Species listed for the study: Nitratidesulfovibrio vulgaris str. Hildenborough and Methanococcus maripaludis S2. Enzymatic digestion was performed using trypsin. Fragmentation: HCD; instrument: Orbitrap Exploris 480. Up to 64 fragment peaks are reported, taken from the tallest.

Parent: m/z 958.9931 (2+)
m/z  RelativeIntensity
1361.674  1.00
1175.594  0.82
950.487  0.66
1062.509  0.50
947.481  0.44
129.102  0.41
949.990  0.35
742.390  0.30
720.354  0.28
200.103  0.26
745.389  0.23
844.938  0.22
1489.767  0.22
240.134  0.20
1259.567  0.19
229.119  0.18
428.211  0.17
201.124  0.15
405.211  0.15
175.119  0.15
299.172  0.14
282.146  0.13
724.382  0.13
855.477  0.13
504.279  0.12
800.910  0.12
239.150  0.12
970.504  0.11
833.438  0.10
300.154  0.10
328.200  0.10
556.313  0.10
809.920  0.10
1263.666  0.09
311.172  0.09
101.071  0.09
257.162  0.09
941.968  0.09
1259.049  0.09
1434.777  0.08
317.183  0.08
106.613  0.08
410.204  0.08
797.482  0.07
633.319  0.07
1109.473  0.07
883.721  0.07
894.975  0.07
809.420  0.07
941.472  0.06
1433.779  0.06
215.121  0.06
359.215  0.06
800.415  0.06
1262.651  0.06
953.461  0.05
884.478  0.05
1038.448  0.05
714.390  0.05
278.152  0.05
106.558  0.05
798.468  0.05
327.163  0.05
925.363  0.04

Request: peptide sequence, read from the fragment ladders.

Neutral precursor mass: 1915.972 Da, from m/z 958.9931 at charge 2+.

y ladder (C-terminus first), start = water + proton (19.018):
y1 175.119: +156.101 = R
y3 405.211: +230.092 = possibly E + T, or M + V
y4 504.279: +99.068 = V
y5 633.319: +129.040 = E
y6 720.354: +87.035 = S
y7 833.438: +113.084 = L/I
y8 947.481: +114.043 = N
y9 1062.509: +115.028 = D
y10 1175.594: +113.085 = L/I
y11 1361.674: +186.080 = W
y12 1489.767: +128.093 = K
Subtract the last y ion from the whole peptide (MH+): 427.21 = a gap (residues unknown)

b-ion series, N-terminus onward, starting at 1.007 (a proton):
b2 229.119: +228.112 = possibly D + L/I, or E + V, or M + P
b3 300.154: +71.035 = A
b4 428.211: +128.057 = Q
b5 556.313: +128.102 = K
b6 742.390: +186.077 = W
b7 855.477: +113.087 = L/I
b8 970.504: +115.027 = D

Combined: [228.112 Da]AQKWLDNLSEV[230.092 Da]R. These steps give only the mass of each gap. Leu and Ile weigh the same, so both are written L.

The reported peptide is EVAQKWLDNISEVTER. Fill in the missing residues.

Gap 228.112 -> EV (228.111)
Gap 230.092 -> TE (230.090)
Whole peptide: calculated 1915.964 Da, measured 1915.972.

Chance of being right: 99%
Ions assigned: 175.119 is y1, 405.211 is y3, 504.279 is y4, 633.319 is y5, 720.354 is y6, 833.438 is y7, 947.481 is y8, 1062.509 is y9, 1175.594 is y10, 1361.674 is y11, 1489.767 is y12, 745.389 is y12^2, 809.420 is y13^2, 844.938 is y14^2, 229.119 is b2, 300.154 is b3, 428.211 is b4, 556.313 is b5, 742.390 is b6, 855.477 is b7, 970.504 is b8, 800.415 is y13-H2O^2, 800.910 is y13-NH3^2, 282.146 is b3-H2O, 410.204 is b4-H2O, 724.382 is b6-H2O, 201.124 is a2, 714.390 is a6, 949.990 is parent-H2O^2, 950.487 is parent-NH3^2, 200.103 is int AQ, 257.162 is int QK, 299.172 is int VAQ, 328.200 is int AQK, 101.071 is imm(Q), 809.920 is y13^2+i